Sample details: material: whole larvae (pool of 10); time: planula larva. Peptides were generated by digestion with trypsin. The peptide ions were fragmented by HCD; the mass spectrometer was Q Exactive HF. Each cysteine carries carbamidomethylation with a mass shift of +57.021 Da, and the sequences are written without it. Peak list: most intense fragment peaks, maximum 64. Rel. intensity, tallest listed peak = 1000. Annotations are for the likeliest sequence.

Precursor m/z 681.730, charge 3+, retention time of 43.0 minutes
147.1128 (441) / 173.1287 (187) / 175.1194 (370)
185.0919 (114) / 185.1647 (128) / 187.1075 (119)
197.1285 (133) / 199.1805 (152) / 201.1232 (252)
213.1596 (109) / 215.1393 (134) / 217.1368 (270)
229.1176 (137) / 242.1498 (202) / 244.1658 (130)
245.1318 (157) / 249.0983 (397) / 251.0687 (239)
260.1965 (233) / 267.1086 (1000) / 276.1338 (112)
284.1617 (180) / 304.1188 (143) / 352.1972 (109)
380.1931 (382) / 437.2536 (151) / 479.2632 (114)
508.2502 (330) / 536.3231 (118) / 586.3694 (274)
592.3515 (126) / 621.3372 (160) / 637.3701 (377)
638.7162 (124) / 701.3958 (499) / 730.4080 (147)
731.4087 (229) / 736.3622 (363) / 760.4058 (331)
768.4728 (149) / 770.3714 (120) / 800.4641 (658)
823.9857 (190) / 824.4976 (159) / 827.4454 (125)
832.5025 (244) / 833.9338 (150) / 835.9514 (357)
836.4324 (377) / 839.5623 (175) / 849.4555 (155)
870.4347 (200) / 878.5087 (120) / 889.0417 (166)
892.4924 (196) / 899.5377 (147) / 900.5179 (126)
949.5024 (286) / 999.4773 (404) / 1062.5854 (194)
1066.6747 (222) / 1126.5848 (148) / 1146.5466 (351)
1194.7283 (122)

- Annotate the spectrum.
  y1	147.1128
y4(2+)	244.1658
b2-H2O	249.0983
y2	260.1965
b2	267.1086
a3	352.1972
b3	380.1931
b4	508.2502
b5	621.3372
y16(3+)	638.7162
b12(2+)	730.4080
b6	736.3622
y13(2+)	768.4728
y14-NH3(2+)	823.9857
b14-NH3(2+)	827.4454
y14(2+)	832.5025
b14(2+)	835.9514
b7	849.4555
y15(2+)	889.0417
b15(2+)	892.4924
y9	1066.6747
y10	1194.7283

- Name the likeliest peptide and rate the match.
  (ac)-SHLQLDLQNLVRPNILK
Estimated confidence: 99%